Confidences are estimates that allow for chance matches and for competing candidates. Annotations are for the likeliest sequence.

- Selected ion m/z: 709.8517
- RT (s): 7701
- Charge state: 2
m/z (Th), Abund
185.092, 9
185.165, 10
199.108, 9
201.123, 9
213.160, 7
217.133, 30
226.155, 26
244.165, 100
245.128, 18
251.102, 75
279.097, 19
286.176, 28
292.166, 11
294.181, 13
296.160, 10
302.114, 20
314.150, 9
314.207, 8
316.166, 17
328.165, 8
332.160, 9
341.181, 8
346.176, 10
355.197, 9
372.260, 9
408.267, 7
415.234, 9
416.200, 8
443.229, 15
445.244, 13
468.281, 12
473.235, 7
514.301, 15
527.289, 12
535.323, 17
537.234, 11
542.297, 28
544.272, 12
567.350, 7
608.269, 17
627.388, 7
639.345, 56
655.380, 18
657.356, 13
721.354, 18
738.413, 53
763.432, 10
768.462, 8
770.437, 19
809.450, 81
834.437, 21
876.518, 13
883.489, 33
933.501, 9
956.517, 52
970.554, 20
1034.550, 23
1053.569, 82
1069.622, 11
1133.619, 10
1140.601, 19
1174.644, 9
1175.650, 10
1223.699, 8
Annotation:
- a2, 251.102
- b2, 279.097
- internal-SPF-H2O, 314.150
- internal-PFA, 316.166
- internal-SPF, 332.160
- internal-PFAV, 415.234
- y9++, 527.289
- y5, 639.345
- y6, 738.413
- y7, 809.450
- y8, 956.517
- y9, 1053.569
- y10, 1140.601
Leading candidate: DYSPFAVSTIYR [secure, 99%]
Mass error: +0.8 ppm; Share of listed intensity explained: 39%; Bond coverage: 6 of 11; Protein match: Penicillin-binding protein 2 (mrdA, Q8KEW6); Measured neutral mass: 1417.689 Da; Order not shown by the fragments: D1-Y2, S8-R12
Likely also present: TAIVTVLIADQM(+15.99)K (2+), giving b3 286.176, y4 537.234, y5 608.269, y6 721.354, y7 834.437, y8 933.501, y9 1034.550, y10 1133.619

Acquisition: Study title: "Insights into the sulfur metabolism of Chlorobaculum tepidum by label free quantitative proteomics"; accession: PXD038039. The sample was prepared from Chlorobaculum tepidum TLS. Conditions of this sample: material: whole cell lysate; time: 20 hours post incubation. Protease: trypsin. Fragmentation | HCD.